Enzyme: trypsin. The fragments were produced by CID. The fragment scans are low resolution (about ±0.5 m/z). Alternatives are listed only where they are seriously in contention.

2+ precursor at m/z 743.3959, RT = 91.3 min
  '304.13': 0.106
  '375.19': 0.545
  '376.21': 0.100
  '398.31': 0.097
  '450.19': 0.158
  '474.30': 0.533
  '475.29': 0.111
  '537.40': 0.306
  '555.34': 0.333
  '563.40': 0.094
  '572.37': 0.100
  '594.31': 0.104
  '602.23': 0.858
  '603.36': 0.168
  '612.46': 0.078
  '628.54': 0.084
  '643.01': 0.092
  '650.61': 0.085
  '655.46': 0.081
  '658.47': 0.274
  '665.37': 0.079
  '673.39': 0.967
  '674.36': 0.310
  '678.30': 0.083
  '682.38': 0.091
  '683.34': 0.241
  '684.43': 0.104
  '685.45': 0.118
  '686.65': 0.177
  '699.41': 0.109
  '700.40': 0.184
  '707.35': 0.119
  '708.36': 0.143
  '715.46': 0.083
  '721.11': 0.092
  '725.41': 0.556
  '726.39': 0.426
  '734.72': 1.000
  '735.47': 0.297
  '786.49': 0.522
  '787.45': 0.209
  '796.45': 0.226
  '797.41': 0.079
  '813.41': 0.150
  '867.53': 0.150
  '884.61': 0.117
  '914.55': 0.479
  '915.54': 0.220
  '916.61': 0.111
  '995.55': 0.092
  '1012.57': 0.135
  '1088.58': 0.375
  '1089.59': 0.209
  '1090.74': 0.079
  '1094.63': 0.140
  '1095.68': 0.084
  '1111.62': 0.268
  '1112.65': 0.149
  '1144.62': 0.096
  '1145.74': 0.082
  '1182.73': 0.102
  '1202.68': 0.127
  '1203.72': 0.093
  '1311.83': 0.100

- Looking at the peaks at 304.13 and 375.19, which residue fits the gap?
  For a gap of 71.06, the match is alanine (A), with residue mass 71.04.

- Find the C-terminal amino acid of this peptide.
  R, arginine.

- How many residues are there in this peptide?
  13 amino acid residues.

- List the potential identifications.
  IGLNC[+71.0371]QLAQVAER, highly likely

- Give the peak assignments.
  304.13 = y_2, 375.19 = y_3, 474.30 = y_4, 673.39 = y_6, 786.49 = y_7, 914.55 = y_8, 1088.58 = y_9, 1202.68 = y_10, 658.47 = y_11^2, 398.31 = b_4, 572.37 = b_5, 700.40 = b_6, 813.41 = b_7, 884.61 = b_8, 1012.57 = b_9, 1111.62 = b_10, 1182.73 = b_11, 1311.83 = b_12, 555.34 = b_5-NH3, 682.38 = b_6-H2O, 683.34 = b_6-NH3, 796.45 = b_7-NH3, 867.53 = b_8-NH3, 995.55 = b_9-NH3, 1094.63 = b_10-NH3, 602.23 = y_5 or y_10^2, 734.72 = p-H2O^2, 376.21 = y_3+i, 475.29 = y_4+i, 674.36 = y_6+i, 684.43 = b_6-NH3+i, 787.45 = y_7+i, 797.41 = b_7-NH3+i, 915.54 = y_8+i, 1089.59 = y_9+i, 1095.68 = b_10-NH3+i, 1112.65 = b_10+i, 1203.72 = y_10+i